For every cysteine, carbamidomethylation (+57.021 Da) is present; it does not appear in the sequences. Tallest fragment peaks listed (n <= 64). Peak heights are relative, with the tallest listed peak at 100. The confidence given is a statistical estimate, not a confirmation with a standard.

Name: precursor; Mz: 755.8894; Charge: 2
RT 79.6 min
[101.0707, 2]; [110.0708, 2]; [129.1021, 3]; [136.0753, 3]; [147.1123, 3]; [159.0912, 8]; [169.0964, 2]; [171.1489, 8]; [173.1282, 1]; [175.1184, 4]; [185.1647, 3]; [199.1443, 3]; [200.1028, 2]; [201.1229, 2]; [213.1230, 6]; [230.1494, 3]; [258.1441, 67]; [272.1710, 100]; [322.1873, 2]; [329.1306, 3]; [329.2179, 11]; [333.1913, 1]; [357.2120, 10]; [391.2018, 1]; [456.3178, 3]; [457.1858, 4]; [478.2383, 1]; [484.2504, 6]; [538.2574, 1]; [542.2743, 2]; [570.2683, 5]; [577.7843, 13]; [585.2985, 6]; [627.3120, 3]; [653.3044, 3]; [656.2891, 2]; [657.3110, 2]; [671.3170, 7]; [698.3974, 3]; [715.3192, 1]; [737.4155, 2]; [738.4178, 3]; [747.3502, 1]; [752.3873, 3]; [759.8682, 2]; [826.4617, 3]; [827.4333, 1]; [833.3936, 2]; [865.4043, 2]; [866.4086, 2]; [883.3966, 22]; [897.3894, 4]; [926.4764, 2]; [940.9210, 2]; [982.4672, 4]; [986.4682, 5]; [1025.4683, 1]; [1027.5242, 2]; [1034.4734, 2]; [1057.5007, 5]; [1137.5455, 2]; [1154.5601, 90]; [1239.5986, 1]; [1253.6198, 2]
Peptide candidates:
#1 SGLVPACQLTPDPR, 50%
#2 SGLVPACQITPDPR, 50%
Observed mass: 1509.764 Da
Interpreted peaks (best match):
101.0707 → immonium Q
169.0964 → int(PA)
175.1184 → y1
230.1494 → a3
258.1441 → b3
272.1710 → y2
329.2179 → a4
357.2120 → b4
457.1858 → int(PACQ)
484.2504 → y4
570.2683 → int(PACQL)
577.7843 → y10++
585.2985 → y5
627.3120 → y11++
671.3170 → int(PACQLT)
926.4764 → b9
986.4682 → y8
1027.5242 → b10
1057.5007 → y9
1154.5601 → y10
1239.5986 → b12
1253.6198 → y11

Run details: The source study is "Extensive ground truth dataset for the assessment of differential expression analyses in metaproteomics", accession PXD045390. Proteolytic enzyme: trypsin. Fragmentation was carried out by HCD, with Orbitrap Exploris 480 as the instrument.